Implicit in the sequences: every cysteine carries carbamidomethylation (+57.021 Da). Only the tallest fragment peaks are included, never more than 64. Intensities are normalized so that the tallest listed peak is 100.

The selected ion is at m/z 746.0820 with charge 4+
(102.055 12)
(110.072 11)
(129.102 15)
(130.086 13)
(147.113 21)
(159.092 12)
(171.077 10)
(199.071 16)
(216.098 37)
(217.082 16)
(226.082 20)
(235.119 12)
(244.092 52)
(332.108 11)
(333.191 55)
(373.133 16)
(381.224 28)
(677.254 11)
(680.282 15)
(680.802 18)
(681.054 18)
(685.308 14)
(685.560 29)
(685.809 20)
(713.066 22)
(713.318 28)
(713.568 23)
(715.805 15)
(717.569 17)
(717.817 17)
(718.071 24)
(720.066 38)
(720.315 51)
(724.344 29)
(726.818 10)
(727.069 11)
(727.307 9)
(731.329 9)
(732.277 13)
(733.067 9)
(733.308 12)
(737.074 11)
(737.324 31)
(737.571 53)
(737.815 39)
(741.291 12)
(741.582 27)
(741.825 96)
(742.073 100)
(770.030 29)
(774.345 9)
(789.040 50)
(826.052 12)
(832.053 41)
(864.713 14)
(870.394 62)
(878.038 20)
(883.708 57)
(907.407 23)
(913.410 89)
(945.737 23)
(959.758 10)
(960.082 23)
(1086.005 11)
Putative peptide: NEEDEGHSNSSPRHSEAATAQREEWK - 0.90
Modifications: none | Share of listed intensity explained: 62% | Backbone bonds with an ion: 9 of 25 | Protein: Heterogeneous nuclear ribonucleoprotein D0 (HNRNPD, Q14103) | Residues: 73-98
Ion assignments: 147.11 [y1] | 333.19 [y2] | 1086.01 [y19(2+)] | 724.34 [y19(3+)] | 770.03 [y20(3+)] | 789.04 [y21(3+)] | 832.05 [y22(3+)] | 870.39 [y23(3+)] | 913.41 [y24(3+)] | 685.31 [y24(4+)] | 717.57 [y25(4+)] | 244.09 [b2] | 373.13 [b3] | 883.71 [b24(3+)] | 945.74 [b25(3+)] | 129.10 [y1-H2O] | 130.09 [y1-NH3] | 226.08 [b2-H2O] | 216.10 [a2] | 741.58 [precursor-H2O(4+)] | 741.83 [precursor-NH3(4+)] | 199.07 [SE-H2O internal] | 217.08 [SE internal] | 102.06 [imm E] | 110.07 [imm H] | 159.09 [imm W] | 685.56 [y24(4+)+i] | 685.81 [y24(4+)+2i] | 717.82 [y25(4+)+i] | 718.07 [y25(4+)+2i] | 742.07 [precursor-NH3(4+)+i]

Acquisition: Sample organism: Homo sapiens. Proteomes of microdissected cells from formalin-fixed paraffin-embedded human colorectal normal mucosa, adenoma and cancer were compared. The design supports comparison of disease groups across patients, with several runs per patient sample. Sample conditions: material: colorectal tissue, microdissected cells (FFPE); clinical group: adenoma. The digest was prepared with trypsin. The fragments were produced by HCD.